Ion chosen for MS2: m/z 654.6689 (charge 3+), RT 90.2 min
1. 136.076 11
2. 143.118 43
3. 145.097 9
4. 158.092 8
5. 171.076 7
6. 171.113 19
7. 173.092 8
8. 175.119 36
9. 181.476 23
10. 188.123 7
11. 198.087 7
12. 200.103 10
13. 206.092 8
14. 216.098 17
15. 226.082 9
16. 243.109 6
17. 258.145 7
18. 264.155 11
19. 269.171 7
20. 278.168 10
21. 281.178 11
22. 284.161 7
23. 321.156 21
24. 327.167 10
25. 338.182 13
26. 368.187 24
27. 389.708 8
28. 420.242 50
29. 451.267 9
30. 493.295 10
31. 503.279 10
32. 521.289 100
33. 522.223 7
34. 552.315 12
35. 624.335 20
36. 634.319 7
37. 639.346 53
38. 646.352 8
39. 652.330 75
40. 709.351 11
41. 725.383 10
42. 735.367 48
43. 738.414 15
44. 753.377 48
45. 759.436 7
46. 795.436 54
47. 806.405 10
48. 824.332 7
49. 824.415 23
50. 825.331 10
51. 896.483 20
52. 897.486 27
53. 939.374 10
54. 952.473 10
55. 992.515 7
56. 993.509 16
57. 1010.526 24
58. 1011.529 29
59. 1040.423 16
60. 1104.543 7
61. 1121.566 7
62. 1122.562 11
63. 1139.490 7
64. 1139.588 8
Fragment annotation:
- 175.12: y1 +R
- 338.18: y2 +Y
- 451.27: y3 +L
- 552.32: y4 +T
- 639.35: y5 +S
- 738.41: y6 +V
- 795.44: y7 +G
- 896.48: y8 +T
- 1010.53: y9 +N
- 420.24: b1 +[+304.2071]-D
- 521.29: b2 +T
- 652.33: b3 +M
- 753.38: b4 +T
- 824.42: b5 +A
- 952.47: b6 +Q
- 158.09: y1-NH3
- 321.16: y2-NH3
- 389.71: y7-NH3(2+)
- 992.52: y9-H2O
- 993.51: y9-NH3
- 1121.57: y10-NH3
- 503.28: b2-H2O
- 634.32: b3-H2O
- 735.37: b4-H2O
- 806.41: b5-H2O
- 493.30: a2
- 624.34: a3
- 725.38: a4
- 145.10: internal-TA-CO
- 173.09: internal-TA
- 198.09: internal-NT-H2O
- 200.10: internal-AQ
- 216.10: internal-NT
- 243.11: internal-QN
- 258.15: internal-TGV
- 136.08: imm Y
- 1011.53: y9 iso1
Possible peptides: {"[+304.2071]-DTMTAQNTGVSTLYR": "99%"}
Modifications: a TMTpro tag on the N-terminus | Calculated mass: 1960.9849 Da | Precursor mass error: -0.0 ppm | Matched intensity: 71% | Bonds covered: 14 of 14 | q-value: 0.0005 | From protein: Catenin delta-2 (Ctnnd2, O35927) | Location: 1133-1147 | Protein's organism: Mus musculus | Neutral mass: 1960.985 Da

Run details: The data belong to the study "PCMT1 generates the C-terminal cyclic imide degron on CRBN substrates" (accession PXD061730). The study covers Homo sapiens and Mus musculus. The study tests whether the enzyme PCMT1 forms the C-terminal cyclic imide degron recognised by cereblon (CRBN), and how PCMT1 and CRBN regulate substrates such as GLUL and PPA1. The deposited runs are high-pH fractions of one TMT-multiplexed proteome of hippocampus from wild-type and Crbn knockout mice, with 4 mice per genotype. Sample conditions: run type: fraction series; material: hippocampus; tmt channels: wild type and Crbn knockout mice (4 each); fraction: 4. Enzyme: trypsin. Measured on Orbitrap Eclipse (HCD).